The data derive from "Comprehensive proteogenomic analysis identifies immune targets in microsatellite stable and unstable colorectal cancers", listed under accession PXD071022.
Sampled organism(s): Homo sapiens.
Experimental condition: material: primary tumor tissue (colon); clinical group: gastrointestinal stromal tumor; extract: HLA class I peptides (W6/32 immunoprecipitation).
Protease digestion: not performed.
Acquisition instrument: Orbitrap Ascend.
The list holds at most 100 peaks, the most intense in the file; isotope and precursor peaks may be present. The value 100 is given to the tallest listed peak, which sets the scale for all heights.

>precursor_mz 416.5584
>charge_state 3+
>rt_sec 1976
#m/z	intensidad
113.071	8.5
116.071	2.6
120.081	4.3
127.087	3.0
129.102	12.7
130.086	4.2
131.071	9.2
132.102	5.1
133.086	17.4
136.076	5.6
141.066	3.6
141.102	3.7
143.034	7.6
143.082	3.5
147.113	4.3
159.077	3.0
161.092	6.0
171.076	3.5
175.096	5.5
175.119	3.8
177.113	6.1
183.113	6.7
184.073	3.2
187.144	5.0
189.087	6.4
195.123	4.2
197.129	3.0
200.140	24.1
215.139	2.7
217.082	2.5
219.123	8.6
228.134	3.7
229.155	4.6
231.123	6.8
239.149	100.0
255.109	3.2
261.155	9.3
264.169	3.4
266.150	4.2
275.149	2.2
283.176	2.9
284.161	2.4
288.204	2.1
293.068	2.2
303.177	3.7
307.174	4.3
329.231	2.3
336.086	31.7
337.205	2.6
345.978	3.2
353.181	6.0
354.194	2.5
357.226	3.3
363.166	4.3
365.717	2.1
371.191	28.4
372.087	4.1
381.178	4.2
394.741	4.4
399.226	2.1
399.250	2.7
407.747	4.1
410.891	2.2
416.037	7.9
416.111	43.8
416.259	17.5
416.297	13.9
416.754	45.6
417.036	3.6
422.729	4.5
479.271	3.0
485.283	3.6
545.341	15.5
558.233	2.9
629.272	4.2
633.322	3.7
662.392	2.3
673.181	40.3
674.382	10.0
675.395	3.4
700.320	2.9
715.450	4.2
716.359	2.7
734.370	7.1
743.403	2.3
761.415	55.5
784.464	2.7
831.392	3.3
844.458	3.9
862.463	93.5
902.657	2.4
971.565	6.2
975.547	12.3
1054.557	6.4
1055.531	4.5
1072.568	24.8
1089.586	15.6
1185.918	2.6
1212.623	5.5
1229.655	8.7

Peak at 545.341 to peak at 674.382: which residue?
For a gap of 129.041, the match is glutamate (E), with residue mass 129.043.

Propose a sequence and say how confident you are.
GTNLTSEELRK
Est. probability: 0.99
Could also be: none in contention

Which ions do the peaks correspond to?
y1-H2O = 129.102 | y1-NH3 = 130.086 | b2-H2O = 141.066 | y1 = 147.113 | b2 = 159.077 | y3-NH3++ = 200.140 | b3-H2O = 255.109 | y4-H2O++ = 264.169 | y7-H2O++ = 422.729 | y8-H2O++ = 479.271 | y4 = 545.341 | y5 = 674.382 | y6-H2O = 743.403 | y6 = 761.415 | y7-H2O = 844.458 | y7 = 862.463 | y8 = 975.547 | y9-NH3 = 1072.568 | y9 = 1089.586

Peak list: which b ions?
b2.